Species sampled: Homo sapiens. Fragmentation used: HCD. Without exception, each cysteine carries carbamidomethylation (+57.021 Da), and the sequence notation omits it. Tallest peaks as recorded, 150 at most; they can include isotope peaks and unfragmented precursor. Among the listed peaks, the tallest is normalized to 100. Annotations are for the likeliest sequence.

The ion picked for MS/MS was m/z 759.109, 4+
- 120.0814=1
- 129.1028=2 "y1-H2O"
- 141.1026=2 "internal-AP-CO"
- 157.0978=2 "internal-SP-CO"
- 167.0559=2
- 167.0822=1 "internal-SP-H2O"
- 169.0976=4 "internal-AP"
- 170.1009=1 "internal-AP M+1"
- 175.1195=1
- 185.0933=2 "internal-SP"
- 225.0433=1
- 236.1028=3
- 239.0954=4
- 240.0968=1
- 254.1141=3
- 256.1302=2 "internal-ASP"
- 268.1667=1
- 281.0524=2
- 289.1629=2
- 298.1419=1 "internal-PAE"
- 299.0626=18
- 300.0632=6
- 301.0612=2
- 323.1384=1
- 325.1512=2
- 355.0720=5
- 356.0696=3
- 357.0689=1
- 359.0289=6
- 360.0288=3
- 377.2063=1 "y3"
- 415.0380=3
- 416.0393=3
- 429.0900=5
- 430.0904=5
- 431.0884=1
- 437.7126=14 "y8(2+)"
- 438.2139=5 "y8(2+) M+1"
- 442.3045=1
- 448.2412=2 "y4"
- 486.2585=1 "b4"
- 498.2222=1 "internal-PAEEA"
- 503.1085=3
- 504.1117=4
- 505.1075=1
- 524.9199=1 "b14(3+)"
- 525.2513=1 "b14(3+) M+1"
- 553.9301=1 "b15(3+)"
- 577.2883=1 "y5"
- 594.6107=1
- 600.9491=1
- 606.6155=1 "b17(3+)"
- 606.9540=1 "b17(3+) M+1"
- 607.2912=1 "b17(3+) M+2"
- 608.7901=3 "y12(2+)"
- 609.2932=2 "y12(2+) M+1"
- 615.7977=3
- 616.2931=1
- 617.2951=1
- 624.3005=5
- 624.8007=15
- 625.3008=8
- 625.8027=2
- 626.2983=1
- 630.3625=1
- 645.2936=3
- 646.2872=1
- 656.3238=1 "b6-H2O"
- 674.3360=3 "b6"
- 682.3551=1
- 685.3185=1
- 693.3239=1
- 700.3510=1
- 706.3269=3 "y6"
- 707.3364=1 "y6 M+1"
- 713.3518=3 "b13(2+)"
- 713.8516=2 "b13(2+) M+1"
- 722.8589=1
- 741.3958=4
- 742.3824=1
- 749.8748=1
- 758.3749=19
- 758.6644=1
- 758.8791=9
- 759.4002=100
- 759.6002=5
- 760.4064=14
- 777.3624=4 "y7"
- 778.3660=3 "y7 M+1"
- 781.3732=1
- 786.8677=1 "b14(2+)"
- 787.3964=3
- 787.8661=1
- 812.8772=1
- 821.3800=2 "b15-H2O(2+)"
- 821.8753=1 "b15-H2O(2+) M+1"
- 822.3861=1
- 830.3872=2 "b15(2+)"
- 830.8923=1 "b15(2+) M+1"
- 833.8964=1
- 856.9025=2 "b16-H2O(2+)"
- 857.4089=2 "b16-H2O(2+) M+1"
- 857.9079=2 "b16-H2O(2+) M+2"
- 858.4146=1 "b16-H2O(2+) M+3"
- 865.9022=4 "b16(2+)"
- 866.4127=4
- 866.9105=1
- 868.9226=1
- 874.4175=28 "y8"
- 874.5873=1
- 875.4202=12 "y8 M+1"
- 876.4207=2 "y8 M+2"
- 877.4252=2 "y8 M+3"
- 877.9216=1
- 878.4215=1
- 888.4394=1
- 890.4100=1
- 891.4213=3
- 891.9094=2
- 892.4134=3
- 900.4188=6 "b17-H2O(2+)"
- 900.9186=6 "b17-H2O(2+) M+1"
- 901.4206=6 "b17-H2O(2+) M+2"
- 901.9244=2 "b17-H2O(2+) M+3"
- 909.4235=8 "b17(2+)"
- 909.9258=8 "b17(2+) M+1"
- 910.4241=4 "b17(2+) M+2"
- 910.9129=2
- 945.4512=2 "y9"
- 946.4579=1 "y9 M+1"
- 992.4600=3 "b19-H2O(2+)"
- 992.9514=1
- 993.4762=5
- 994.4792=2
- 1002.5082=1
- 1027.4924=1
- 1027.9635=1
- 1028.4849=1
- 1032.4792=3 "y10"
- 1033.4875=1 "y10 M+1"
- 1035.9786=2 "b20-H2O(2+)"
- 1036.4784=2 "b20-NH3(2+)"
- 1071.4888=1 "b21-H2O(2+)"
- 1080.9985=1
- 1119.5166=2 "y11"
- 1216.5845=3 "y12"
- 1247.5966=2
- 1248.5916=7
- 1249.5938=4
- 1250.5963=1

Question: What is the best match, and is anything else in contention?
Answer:
1. KLEDSTITGSHQQM(+15.99)SASPSSAPAEEATEK 99%

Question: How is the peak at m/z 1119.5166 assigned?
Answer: m/z 1119.5166, ion y11, the last 11 residues (SSAPAEEATEK), charge 1+.

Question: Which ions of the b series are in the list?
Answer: b4, b6, b13, b14, b15, b16 and b17.

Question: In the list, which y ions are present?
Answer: y3, y4, y5, y6, y7, y8, y9, y10, y11 and y12.